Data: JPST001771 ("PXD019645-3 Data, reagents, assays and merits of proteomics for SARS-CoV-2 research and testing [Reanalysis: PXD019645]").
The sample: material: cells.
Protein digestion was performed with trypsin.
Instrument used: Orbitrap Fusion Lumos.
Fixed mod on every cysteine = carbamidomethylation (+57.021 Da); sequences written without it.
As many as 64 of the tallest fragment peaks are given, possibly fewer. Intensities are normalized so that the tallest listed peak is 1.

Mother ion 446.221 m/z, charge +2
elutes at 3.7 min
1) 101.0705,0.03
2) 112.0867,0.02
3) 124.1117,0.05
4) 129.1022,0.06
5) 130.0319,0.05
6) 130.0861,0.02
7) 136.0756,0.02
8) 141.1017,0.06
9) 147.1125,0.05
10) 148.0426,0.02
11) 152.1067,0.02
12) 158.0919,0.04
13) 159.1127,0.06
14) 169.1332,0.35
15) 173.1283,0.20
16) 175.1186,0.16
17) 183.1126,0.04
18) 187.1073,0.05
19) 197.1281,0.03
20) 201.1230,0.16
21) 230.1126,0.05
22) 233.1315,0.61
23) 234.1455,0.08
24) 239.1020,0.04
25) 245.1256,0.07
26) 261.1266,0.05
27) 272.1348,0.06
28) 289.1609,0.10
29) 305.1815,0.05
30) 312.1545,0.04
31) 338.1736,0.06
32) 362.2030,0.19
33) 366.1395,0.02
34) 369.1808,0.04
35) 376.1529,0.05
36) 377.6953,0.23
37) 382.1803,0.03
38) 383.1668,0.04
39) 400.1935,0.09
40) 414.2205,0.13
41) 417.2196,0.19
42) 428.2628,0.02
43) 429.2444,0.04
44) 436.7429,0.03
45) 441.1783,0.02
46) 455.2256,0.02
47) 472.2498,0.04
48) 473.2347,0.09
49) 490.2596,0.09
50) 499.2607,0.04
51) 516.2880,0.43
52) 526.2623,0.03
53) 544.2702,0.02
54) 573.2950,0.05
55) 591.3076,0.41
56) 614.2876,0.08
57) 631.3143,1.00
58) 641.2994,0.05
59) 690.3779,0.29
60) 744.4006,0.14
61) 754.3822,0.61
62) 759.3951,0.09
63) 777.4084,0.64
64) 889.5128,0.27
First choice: M[Oxidation]IDVQNR
Chance of being right: 99%
Modifications: oxidation on M1
Formula: C35H62N12O13S
Share of listed intensity explained: 40%
Neutral mass: 890.427 Da
Order taken from the database: none
Fragment annotation:
1) 101.0705,0.03 "Imm-Q"
2) 112.0867,0.02 "Imm-R-NH3"
3) 124.1117,0.05 "unknown"
4) 129.1022,0.06 "unknown"
5) 130.0319,0.05 "unknown"
6) 130.0861,0.02 "unknown"
7) 136.0756,0.02 "unknown"
8) 141.1017,0.06 "unknown"
9) 147.1125,0.05 "unknown"
10) 148.0426,0.02 "unknown"
11) 152.1067,0.02 "unknown"
12) 158.0919,0.04 "y1-NH3"
13) 159.1127,0.06 "unknown"
14) 169.1332,0.35 "unknown"
15) 173.1283,0.20 "unknown"
16) 175.1186,0.16 "y1"
17) 183.1126,0.04 "unknown"
18) 187.1073,0.05 "unknown"
19) 197.1281,0.03 "b2-CH4SO"
20) 201.1230,0.16 "unknown"
21) 230.1126,0.05 "unknown"
22) 233.1315,0.61 "a2"
23) 234.1455,0.08 "unknown"
24) 239.1020,0.04 "unknown"
25) 245.1256,0.07 "unknown"
26) 261.1266,0.05 "b2"
27) 272.1348,0.06 "y2-NH3"
28) 289.1609,0.10 "y2"
29) 305.1815,0.05 "unknown"
30) 312.1545,0.04 "b3-CH4SO"
31) 338.1736,0.06 "unknown"
32) 362.2030,0.19 "unknown"
33) 366.1395,0.02 "unknown"
34) 369.1808,0.04 "unknown"
35) 376.1529,0.05 "b3"
36) 377.6953,0.23 "unknown"
37) 382.1803,0.03 "unknown"
38) 383.1668,0.04 "unknown"
39) 400.1935,0.09 "y3-NH3"
40) 414.2205,0.13 "parent-CH4SO 2+"
41) 417.2196,0.19 "y3"
42) 428.2628,0.02 "unknown"
43) 429.2444,0.04 "unknown"
44) 436.7429,0.03 "unknown"
45) 441.1783,0.02 "unknown"
46) 455.2256,0.02 "unknown"
47) 472.2498,0.04 "unknown"
48) 473.2347,0.09 "unknown"
49) 490.2596,0.09 "unknown"
50) 499.2607,0.04 "y4-NH3"
51) 516.2880,0.43 "y4"
52) 526.2623,0.03 "unknown"
53) 544.2702,0.02 "unknown"
54) 573.2950,0.05 "unknown"
55) 591.3076,0.41 "unknown"
56) 614.2876,0.08 "y5-NH3"
57) 631.3143,1.00 "y5"
58) 641.2994,0.05 "unknown"
59) 690.3779,0.29 "unknown"
60) 744.4006,0.14 "y6"
61) 754.3822,0.61 "unknown"
62) 759.3951,0.09 "unknown"
63) 777.4084,0.64 "unknown"
64) 889.5128,0.27 "unknown"
Another precursor seems to contribute: ISVTQGASK (2+), giving y1 = 147.1125, b2 = 201.1230, y2 = 234.1455, y3 = 305.1815, y4 = 362.2030, y5 = 490.2596, y6 = 591.3076, y7 = 690.3779, y8 = 777.4084